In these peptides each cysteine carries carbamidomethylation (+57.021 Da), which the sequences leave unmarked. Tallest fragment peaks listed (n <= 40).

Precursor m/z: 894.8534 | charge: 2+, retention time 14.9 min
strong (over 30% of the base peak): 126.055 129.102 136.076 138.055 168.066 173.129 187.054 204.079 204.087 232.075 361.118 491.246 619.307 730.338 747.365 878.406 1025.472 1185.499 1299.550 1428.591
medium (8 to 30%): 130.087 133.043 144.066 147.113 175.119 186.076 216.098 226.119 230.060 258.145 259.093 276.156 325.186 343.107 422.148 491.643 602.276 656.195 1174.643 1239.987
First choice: CAEENCFMQQSQEK (confidence 99%)
Modifications: only the fixed ones | Molecular formula: C70H109N21O28S3 | Calculated monoisotopic mass: 1787.6913 Da | Precursor error: +0.5 ppm | Observed mass: 1787.692 Da
Peak labels: 129.102 [y1-H2O] | 130.087 [y1-NH3] | 133.043 [a1] | 147.113 [y1] | 204.079 [a2] | 216.098 [QS internal] | 232.075 [b2] | 258.145 [y2-H2O] | 259.093 [EE internal] | 276.156 [y2] | 343.107 [b3-H2O] | 361.118 [b3] | 422.148 [NCF internal] | 491.246 [y4] | 602.276 [y5-NH3] | 619.307 [y5] | 730.338 [y6-NH3] | 747.365 [y6] | 878.406 [y7] | 1025.472 [y8] | 1185.499 [y9] | 1299.550 [y10] | 1428.591 [y11]

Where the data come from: Proteolytic enzyme: trypsin. Instrument for these spectra: Q Exactive.